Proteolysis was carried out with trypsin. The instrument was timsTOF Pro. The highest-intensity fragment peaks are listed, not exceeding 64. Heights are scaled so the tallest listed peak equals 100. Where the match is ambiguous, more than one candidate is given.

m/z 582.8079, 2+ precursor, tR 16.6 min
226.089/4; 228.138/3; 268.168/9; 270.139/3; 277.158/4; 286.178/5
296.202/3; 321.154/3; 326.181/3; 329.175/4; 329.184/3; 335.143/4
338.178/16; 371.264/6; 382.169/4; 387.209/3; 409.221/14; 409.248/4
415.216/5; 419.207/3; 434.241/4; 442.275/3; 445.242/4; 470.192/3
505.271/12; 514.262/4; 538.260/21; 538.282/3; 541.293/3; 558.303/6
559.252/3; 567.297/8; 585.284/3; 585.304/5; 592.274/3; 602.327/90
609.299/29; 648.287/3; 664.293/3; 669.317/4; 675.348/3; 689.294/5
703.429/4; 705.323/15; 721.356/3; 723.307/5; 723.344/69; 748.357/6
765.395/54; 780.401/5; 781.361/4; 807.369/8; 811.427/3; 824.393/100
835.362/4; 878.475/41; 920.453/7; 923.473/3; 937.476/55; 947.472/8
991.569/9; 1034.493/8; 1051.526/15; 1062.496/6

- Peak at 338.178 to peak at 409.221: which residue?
  Between the peaks lies a gap of 71.043, matching alanine (A), for which the residue mass is 71.037.

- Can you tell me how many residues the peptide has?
  Residue count: 10.

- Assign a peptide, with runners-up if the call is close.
  LNITNAEAYR
Estimated confidence: confident, 99%

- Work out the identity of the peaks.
  228.138 b2
321.154 y2-17
329.184 internal-NIT
338.178 y2
409.221 y3
538.260 y4
592.274 y5-17
609.299 y5
705.323 y6-18
723.344 y6
807.369 y7-17
824.393 y7
920.453 y8-17
937.476 y8
1034.493 y9-17
1051.526 y9
Probable co-eluting peptide: ATILYPATTGR, 2+, precursor 582.33. Ions: b3 286.178, y5 505.271, y6 602.327, y7 765.395, y8 878.475